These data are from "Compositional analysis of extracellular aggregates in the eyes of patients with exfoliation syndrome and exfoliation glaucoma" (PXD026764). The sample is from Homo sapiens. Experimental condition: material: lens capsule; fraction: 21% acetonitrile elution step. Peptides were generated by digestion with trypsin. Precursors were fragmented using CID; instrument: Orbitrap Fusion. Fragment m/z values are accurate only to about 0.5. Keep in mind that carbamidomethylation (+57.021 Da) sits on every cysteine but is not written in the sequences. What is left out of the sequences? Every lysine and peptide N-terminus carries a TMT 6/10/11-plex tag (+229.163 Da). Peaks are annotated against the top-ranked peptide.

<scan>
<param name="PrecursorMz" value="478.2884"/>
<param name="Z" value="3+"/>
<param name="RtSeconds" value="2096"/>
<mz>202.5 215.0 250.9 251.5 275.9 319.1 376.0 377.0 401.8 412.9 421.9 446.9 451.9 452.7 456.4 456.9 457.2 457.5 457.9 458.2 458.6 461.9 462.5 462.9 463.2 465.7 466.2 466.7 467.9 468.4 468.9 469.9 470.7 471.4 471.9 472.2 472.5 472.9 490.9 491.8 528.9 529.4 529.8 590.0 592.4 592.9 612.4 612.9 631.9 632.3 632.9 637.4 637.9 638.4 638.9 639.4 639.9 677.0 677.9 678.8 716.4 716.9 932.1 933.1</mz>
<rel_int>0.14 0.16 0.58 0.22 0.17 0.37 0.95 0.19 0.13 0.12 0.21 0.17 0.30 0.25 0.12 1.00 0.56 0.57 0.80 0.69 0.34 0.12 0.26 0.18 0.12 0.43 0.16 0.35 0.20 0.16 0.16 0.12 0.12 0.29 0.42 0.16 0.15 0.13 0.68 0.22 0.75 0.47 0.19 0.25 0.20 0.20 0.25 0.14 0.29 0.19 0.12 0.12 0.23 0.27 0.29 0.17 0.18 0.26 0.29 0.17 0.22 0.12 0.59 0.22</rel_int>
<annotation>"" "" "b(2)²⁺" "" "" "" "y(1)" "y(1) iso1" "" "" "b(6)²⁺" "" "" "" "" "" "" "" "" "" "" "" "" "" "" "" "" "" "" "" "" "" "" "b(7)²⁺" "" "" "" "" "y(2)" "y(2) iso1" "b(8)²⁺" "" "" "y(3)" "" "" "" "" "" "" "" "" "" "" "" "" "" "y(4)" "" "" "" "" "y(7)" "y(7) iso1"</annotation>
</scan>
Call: RDGVVSVN(+0.98)K - 0.85
Modified residues: deamidation on N8 | Monoisotopic mass: 1431.8451 Da | Precursor error: -1.2 ppm | Share of listed intensity explained: 28% | Bond coverage: 5 of 8 | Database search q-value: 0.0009 | Source protein: Nidogen-2 (NID2, Q14112) | Species: Homo sapiens